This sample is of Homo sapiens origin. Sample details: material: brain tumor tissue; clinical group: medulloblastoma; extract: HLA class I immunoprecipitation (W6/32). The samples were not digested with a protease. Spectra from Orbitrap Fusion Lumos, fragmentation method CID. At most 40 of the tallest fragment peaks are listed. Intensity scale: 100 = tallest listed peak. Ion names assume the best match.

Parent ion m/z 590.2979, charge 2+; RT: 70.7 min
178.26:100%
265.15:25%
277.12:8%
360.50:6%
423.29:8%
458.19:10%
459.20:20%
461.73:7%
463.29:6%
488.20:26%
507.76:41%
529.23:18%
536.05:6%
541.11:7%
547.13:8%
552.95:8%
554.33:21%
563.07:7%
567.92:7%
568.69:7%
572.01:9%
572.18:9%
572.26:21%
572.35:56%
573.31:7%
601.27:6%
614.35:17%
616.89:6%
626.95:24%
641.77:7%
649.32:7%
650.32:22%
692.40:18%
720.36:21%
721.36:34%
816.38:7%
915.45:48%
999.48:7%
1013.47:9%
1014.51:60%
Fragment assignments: 265.15 y2 +VF | 463.29 y4 +VV | 692.40 y6 +TQ | 488.20 b5 | 816.38 b8 +TQV | 915.45 b9 +V | 1014.51 b10 +V
Leading candidate: SEVGDTQVVVF
Chance of being right: 0.99
Modifications: none; Error: -0.6 ppm; Backbone bonds with an ion: 5 of 10; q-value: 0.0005; Protein's organism: Homo sapiens; Observed mass: 1178.581 Da
Likely also present: VYSEVAAYEF [z=2] - 458.19 y3 | 529.23 y4 | 649.32 b6 | 720.36 b7